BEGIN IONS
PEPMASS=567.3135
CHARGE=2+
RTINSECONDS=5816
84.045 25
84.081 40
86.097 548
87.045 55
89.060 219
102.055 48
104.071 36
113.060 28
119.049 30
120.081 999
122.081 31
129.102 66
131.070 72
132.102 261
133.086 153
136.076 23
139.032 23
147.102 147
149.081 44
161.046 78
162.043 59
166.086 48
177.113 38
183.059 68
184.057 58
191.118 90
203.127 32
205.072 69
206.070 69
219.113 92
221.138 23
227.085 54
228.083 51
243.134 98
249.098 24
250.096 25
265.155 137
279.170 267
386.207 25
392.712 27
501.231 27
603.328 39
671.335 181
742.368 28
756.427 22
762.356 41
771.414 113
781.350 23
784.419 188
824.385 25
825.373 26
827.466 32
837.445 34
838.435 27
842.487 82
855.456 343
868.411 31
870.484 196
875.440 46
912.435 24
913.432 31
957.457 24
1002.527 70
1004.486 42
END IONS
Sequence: KEQDGLIAFL (prob. 0.99)
Modified residues: none | Formula: C52H84N12O16 | Intensity explained: 56% | Cleavages seen: 6 of 9 | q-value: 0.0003 | From protein: Nuclear pore complex protein Nup205 (NUP205, Q92621) | Protein positions: 592-601 | Precursor neutral mass: 1132.612 Da | Stretches of unproven order: K1-Q3, G5-L6
Annotated peaks: 120.081 immonium F, 86.097 immonium L/I, 855.456 b8+, 279.170 y2+, 132.102 y1+, 784.419 b7+, 671.335 b6+, 219.113 AF internal, 191.118 AF-CO internal, 1002.527 b9+, 102.055 immonium E, 84.081 immonium K-NH3, 837.445 b8-H2O+, 827.466 a8+, 392.712 b7++, 838.435 b8-NH3+, 501.231 b4+, 84.045 immonium E-H2O, 386.207 b3+, 756.427 a7+

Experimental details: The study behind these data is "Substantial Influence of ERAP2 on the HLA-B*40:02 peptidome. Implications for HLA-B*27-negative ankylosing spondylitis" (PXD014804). The sample originates from Homo sapiens. The sample: strain: HMy2.C1R transfected with HLA-B*40:02; material: B lymphoblastoid cells; extract: HLA class I-bound peptides (W6/32 immunoaffinity, acid elution). Take into account that no protease digestion was applied to these peptides. MS instrument: Q Exactive | fragmentation: HCD.